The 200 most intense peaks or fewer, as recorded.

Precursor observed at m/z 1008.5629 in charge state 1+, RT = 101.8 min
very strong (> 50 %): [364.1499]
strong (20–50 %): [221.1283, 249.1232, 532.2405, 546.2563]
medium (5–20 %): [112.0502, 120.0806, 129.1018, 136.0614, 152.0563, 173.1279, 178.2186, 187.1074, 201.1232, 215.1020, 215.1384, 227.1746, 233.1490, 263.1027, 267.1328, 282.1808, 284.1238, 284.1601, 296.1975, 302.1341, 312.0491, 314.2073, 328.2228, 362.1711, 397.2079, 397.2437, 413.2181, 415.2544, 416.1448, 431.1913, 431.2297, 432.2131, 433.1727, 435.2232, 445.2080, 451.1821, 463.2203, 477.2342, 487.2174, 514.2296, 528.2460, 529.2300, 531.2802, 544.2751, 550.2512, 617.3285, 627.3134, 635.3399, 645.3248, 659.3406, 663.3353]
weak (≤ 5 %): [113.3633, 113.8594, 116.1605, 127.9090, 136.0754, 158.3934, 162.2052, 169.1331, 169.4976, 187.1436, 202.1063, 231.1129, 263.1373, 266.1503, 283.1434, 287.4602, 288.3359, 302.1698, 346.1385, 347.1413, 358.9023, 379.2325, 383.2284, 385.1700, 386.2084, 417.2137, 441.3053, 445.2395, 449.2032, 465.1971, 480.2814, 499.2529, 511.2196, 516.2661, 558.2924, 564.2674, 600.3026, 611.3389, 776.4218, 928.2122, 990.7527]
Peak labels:
Imm-F 120.08
y2-H2O 215.14
a2 221.13
y2 233.15
b2 249.12
int DVS-H2O 284.12
int SLL-H2O 296.20
int DVS 302.13
int SLL 314.21
y3-H2O 328.22
int FDV 362.17
b3 364.15
int SLLT 415.25
a4 435.22
y4-H2O 441.31
b4-H2O 445.21
int FDVS 449.20
b4 463.22
b5-H2O 532.24
b5 550.25
a6 635.34
b6-H2O 645.32
b6 663.34
b7 776.42
Peptide call: TFDVSLLTI
Certainty: moderate
Not ruled out: TFDVSILTI (very weak)
Observed mass: 1007.556 Da

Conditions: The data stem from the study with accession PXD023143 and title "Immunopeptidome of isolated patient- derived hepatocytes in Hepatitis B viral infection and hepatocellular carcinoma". Species sampled: Homo sapiens. Prep note: protease digestion skipped. Peptides were fragmented with HCD and the spectra were recorded on Orbitrap Fusion Lumos.